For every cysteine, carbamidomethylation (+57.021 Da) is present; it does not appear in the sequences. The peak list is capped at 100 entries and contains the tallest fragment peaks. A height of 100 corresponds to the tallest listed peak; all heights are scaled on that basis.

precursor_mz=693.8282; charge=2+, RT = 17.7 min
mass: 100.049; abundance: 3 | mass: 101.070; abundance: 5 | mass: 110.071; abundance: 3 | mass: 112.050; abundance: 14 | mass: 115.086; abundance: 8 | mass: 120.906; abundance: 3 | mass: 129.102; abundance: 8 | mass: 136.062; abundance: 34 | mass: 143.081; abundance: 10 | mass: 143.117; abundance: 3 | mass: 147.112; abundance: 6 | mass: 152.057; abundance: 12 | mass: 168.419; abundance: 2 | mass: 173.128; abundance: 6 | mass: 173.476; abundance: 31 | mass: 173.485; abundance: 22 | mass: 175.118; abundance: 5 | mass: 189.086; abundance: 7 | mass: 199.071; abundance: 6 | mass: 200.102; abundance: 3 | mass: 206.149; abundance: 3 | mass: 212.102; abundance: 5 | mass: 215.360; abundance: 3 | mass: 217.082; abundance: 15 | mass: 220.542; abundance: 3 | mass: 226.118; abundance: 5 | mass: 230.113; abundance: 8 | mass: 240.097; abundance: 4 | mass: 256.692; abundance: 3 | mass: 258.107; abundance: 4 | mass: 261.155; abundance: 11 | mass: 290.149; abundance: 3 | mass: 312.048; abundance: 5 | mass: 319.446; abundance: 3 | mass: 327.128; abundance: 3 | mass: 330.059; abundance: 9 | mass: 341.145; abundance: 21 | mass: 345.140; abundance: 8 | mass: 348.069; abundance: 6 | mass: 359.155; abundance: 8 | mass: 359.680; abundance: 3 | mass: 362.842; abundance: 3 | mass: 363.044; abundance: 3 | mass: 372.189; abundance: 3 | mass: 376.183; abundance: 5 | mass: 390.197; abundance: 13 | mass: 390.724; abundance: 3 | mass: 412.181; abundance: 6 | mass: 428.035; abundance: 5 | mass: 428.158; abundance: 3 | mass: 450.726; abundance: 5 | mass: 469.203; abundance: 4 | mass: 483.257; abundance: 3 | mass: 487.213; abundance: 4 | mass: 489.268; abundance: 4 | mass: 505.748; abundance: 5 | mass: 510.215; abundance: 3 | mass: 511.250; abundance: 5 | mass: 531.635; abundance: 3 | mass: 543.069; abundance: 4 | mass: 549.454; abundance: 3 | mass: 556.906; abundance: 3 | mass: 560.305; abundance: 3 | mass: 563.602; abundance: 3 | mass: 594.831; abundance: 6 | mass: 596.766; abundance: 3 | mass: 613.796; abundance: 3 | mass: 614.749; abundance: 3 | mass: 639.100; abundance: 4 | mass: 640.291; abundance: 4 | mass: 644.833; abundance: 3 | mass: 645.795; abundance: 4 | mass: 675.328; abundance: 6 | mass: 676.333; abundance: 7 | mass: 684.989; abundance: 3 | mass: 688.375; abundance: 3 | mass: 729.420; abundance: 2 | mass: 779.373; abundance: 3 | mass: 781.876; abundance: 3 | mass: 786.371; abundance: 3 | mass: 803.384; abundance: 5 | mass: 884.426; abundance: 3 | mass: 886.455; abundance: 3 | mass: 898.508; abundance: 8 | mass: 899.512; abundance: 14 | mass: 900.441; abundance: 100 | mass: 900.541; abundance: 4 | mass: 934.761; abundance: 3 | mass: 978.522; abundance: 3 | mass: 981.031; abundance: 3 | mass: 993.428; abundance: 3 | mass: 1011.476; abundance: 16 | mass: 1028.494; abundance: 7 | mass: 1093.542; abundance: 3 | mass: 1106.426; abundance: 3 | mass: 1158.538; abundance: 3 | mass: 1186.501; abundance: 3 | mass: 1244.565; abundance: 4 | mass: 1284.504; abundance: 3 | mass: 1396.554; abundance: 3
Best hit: AASEQPQDAVEGGK (0.99)
Theoretical neutral mass: 1385.6423 Da
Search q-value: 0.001
Source protein: Small ribosomal subunit protein uS3 (rpsC, T0BPA8)
Marked peaks: 147.112 is y1, 261.155 is y3, 390.197 is y4, 489.268 is y5, 560.305 is y6, 675.328 is y7, 803.384 is y8, 900.441 is y9, 450.726 is y9²⁺, 1028.494 is y10, 1244.565 is y12, 143.081 is b2, 230.113 is b3, 359.155 is b4, 487.213 is b5, 129.102 is y1-H2O, 372.189 is y4-H2O, 786.371 is y8-NH3, 1011.476 is y10-NH3, 505.748 is y10-H2O²⁺, 212.102 is b3-H2O, 341.145 is b4-H2O, 469.203 is b5-H2O, 115.086 is a2, 327.128 is SEQ-H2O internal, 345.140 is SEQ internal, 412.181 is PQDA internal, 511.250 is PQDAV internal, 640.291 is PQDAVE internal, 101.070 is imm(Q)

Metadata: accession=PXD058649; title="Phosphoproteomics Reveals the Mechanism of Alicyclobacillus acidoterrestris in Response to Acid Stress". The material is from Alicyclobacillus acidoterrestris. The sample: material: cells; medium: AAM medium. Proteolysis was carried out with trypsin. Acquisition: HCD on Q Exactive HF.